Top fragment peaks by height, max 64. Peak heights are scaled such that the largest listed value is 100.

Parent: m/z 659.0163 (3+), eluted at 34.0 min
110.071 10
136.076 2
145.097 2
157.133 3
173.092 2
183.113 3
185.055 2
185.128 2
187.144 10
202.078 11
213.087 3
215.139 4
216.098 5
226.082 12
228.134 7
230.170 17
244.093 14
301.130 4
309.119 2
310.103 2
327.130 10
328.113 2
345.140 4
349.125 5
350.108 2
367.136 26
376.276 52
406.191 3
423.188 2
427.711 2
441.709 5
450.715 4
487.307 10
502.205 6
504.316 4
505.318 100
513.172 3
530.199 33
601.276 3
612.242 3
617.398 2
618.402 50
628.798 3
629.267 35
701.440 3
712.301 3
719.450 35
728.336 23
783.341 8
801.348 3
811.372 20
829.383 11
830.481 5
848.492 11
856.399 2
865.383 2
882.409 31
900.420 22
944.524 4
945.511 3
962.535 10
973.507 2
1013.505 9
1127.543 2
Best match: DNHYVVTAINETLEK(+229.16)
Certainty: 99%
Molecular formula: C84[13C]4H140N21[15N]O29
Calculated monoisotopic mass: 1974.0261 Da
Precursor error: +0.5 ppm
Cleavages seen: 12 of 14
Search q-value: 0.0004
Explained peaks: y1 = 376.276, y2 = 505.318, y3 = 618.402, y4 = 719.450, y5 = 848.492, y6 = 962.535, b3 = 367.136, b4 = 530.199, b5 = 629.267, b6 = 728.336, b7 = 829.383, b8 = 900.420, b8(2+) = 450.715, b9 = 1013.505, b10 = 1127.543, b11(2+) = 628.798, y2-18 = 487.307, y4-18 = 701.440, y5-18 = 830.481, y6-18 = 944.524, y6-17 = 945.511, b3-18 = 349.125, b3-17 = 350.108, b4-17 = 513.172, b5-17 = 612.242, b7-18 = 811.372, b7-18(2+) = 406.191, b8-18 = 882.409, b8-18(2+) = 441.709, a4 = 502.205, a5 = 601.276, int. TA-28 = 145.097, int. AI-28 = 157.133, int. TA = 173.092, int. AI = 185.128, int. TL-28 = 187.144, int. TL = 215.139, int. NE-28 = 216.098, int. NE-18 = 226.082, int. IN = 228.134, int. NE = 244.093, int. HY = 301.130, int. NET-18 = 327.130, int. NET = 345.140, H immonium = 110.071, Y immonium = 136.076, whole tag = 230.170

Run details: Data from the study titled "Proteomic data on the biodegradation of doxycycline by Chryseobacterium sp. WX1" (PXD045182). Organism of origin: Chryseobacterium sp. P567. The sample: strain: WX1; material: cells; time: 24 h; medium: doxycycline degradation medium. Digested with trypsin. The instrument in this experiment was Orbitrap Exploris 480; ions were fragmented by HCD.